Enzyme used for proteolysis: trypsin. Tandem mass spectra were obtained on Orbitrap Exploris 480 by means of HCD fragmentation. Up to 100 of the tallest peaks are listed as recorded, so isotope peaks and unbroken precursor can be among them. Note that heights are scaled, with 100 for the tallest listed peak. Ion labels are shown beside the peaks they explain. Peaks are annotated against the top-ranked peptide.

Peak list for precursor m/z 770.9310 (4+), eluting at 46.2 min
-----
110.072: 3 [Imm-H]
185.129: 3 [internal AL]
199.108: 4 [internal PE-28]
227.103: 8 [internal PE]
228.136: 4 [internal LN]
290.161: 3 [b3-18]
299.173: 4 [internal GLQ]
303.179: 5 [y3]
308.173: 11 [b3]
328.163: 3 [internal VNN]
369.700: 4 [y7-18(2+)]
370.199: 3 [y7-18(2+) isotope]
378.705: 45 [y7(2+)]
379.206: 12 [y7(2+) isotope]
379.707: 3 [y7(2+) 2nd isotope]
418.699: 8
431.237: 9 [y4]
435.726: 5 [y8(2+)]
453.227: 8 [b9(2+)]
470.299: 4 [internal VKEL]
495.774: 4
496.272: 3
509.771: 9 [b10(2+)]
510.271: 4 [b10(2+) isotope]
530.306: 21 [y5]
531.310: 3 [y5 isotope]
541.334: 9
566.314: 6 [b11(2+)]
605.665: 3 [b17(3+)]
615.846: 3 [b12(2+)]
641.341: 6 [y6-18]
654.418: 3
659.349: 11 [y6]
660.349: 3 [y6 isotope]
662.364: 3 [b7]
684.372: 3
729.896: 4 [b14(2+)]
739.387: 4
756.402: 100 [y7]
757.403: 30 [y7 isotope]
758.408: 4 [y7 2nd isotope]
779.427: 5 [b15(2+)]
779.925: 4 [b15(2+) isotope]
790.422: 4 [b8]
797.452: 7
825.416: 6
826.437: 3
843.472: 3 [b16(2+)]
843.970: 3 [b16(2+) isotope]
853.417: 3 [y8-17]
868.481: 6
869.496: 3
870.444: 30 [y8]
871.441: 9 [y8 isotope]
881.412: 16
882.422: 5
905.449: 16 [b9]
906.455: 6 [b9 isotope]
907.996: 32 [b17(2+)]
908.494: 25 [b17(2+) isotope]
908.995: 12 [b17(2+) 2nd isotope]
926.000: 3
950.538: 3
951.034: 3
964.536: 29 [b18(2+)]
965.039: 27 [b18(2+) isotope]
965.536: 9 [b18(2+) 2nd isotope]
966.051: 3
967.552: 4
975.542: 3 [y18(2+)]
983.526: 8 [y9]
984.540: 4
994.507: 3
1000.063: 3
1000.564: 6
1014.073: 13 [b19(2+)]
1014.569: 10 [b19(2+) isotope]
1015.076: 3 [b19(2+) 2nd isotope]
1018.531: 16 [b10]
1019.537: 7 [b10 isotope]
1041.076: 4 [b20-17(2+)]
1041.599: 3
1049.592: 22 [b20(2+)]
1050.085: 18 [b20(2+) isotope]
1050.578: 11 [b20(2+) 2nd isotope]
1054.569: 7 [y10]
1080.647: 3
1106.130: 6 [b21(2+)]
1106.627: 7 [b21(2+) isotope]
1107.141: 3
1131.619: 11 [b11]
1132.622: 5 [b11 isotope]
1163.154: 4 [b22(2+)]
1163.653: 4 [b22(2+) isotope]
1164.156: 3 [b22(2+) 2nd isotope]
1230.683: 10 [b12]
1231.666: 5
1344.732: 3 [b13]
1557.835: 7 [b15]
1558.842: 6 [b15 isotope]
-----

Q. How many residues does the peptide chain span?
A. It has 29 residues.

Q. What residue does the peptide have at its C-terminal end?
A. Arginine (R)

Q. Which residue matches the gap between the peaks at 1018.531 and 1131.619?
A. The observed gap, 113.088, agrees with the residue mass of leucine or isoleucine (L/I), 113.084.

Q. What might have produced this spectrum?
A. GLHPSGLQDILVNNVKELVALNPEVQGAR
ID confidence: very strong

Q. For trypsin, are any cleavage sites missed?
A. missed=1; after K16.

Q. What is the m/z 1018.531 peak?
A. The ion observed at m/z 1018.531 is b10. It represents the first 10 residues (GLHPSGLQDI), charge 1+.